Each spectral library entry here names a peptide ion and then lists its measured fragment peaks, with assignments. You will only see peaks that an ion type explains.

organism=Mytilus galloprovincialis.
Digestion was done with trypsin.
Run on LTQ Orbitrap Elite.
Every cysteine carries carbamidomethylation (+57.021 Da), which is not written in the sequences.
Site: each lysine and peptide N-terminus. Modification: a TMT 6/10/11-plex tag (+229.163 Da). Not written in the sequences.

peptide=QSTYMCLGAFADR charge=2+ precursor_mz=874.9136
<peaks>
112.085 <7> "Imm-R-NH3",
120.080 <36> "Imm-F",
133.042 <20> "Imm-C(cam)",
136.075 <23> "Imm-Y",
158.091 <16> "y1-NH3",
175.118 <91> "y1",
230.168 <100> "tag ion",
273.117 <22> "y2-NH3",
276.132 <6> "int. GAF",
290.144 <9> "y2",
330.231 <32> "a1",
331.141 <16> "int. CLG",
334.137 <14> "int. FAD",
344.154 <11> "y3-NH3",
352.148 <7> "int. STY",
358.227 <40> "b1",
361.181 <7> "y3",
402.178 <9> "int. CLGA",
417.261 <6> "a2",
491.222 <9> "y4-NH3",
508.247 <8> "y4",
518.310 <11> "a3",
528.295 <5> "b3-H2O",
546.305 <28> "b3",
579.283 <8> "y5",
636.305 <10> "y6",
681.372 <14> "a4",
691.353 <7> "b4-H2O",
709.367 <43> "b4",
749.389 <12> "y7",
840.405 <28> "b5",
909.423 <27> "y8",
972.441 <11> "a6",
1000.438 <32> "b6",
1040.455 <10> "y9",
1170.547 <9> "b8",
1203.510 <9> "y10",
1304.556 <14> "y11",
1391.602 <26> "y12"
</peaks>
Confidence: 99%

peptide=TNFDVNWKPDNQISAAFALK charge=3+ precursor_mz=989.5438
<peaks>
120.080 <4> "Imm-F",
159.090 <4> "Imm-W",
230.169 <100> "tag ion",
290.148 <2> "int. AAF",
303.221 <6> "a1",
327.128 <4> "int. PDN",
331.215 <7> "b1",
376.273 <25> "y1",
455.185 <9> "int. PDNQ",
489.356 <15> "y2",
560.392 <16> "y3",
564.330 <8> "a3",
592.325 <6> "b3",
658.378 <3> "int. NWK",
707.351 <53> "b4",
707.457 <12> "y4",
778.421 <3> "a5",
778.492 <12> "y5",
806.418 <15> "b5",
849.531 <10> "y6",
892.465 <5> "a6",
920.460 <24> "b6",
936.564 <18> "y7",
1078.544 <5> "a7",
1106.538 <14> "b7",
1435.797 <10> "a8",
1463.793 <9> "b8",
1503.825 <10> "y12",
1675.874 <11> "b10"
</peaks>
Confidence: 99%

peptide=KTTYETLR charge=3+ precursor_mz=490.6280
<peaks>
102.055 <7> "Imm-E",
112.087 <7> "Imm-R-NH3",
136.075 <25> "Imm-Y",
158.092 <25> "y1-NH3",
175.119 <100> "y1",
230.170 <87> "tag ion",
271.176 <13> "y2-NH3",
288.203 <7> "y2",
389.250 <22> "y3",
518.292 <10> "y4",
660.478 <6> "a2",
681.356 <15> "y5",
761.527 <13> "a3",
782.403 <12> "y6",
789.521 <30> "b3",
883.449 <18> "y7",
924.589 <35> "a4",
952.575 <31> "b4",
1154.678 <17> "a6",
1164.660 <8> "b6-H2O",
1182.673 <18> "b6",
1469.868 <41> "prec"
</peaks>
Confidence: 99%

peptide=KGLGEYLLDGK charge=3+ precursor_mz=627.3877
<peaks>
136.076 <23> "Imm-Y",
230.170 <80> "tag ion",
322.729 <4> "b2(2+)",
376.276 <11> "y1",
407.782 <6> "b4(2+)",
433.297 <70> "y2",
548.324 <48> "y3",
587.428 <8> "b1",
644.450 <6> "b2",
661.408 <38> "y4",
729.537 <26> "a3",
757.531 <4> "b3",
774.494 <17> "y5",
814.556 <7> "b4",
915.604 <61> "a5",
937.557 <6> "y6",
943.600 <100> "b5",
1078.663 <54> "a6",
1106.659 <54> "b6",
1123.611 <6> "y8"
</peaks>
Confidence: 99%